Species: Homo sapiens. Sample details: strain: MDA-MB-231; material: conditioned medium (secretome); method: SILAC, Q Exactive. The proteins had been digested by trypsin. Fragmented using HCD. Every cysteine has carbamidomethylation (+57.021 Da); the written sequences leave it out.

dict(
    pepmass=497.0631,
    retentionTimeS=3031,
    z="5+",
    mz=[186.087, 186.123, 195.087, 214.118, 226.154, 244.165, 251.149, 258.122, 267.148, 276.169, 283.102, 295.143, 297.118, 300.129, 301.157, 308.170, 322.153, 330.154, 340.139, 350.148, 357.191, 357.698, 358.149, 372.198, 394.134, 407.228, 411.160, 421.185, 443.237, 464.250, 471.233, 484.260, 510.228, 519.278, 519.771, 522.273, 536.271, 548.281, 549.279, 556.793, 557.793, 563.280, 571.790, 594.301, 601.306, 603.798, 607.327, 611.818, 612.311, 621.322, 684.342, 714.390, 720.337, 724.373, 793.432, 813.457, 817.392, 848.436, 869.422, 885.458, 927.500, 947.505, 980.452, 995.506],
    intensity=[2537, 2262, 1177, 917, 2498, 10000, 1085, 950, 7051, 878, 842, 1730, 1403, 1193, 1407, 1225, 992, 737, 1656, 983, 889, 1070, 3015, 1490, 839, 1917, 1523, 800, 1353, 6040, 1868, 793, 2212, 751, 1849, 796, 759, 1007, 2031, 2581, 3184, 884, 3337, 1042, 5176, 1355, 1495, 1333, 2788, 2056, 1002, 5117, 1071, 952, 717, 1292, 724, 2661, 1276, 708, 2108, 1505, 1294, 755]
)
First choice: FFKGNKYWAVQGQNVLHGYPK
Estimated confidence: almost certain, 99%
Modified residues: none
Elemental formula: C119H169N31O28
Theoretical neutral mass: 2480.2753 Da
Precursor error: +1.5 ppm
Explained intensity: 70%
Protein: Interstitial collagenase (MMP1, P03956)
Position in protein: 342-362
Species: Homo sapiens
Stretches of unproven order: K3-N5, K6-Y7, G12-Q13, P20-K21
Explained peaks:
186.087,internal QG
186.123,internal KG
195.087,internal HG
214.118,internal NV
226.154,y2-H2O
244.165,y2
251.149,internal LH
258.122,internal WA
267.148,a2
276.169,internal FK
295.143,b2
300.129,internal GQN
301.157,y5++
308.170,internal LHG
322.153,internal YW-CO
350.148,internal YW
357.191,internal WAV
357.698,y6++
358.149,internal HGY
407.228,y3
421.185,internal YWA
443.237,b7++
464.250,y4
471.233,internal LHGY
519.771,y9-NH3++
536.271,b8++
548.281,y10-NH3++
549.279,internal KYWA
556.793,y10++
563.280,b9-NH3++
571.790,b9++
594.301,b5
601.306,y5
621.322,b10++
714.390,y6
813.457,y7
885.458,b7
927.500,y8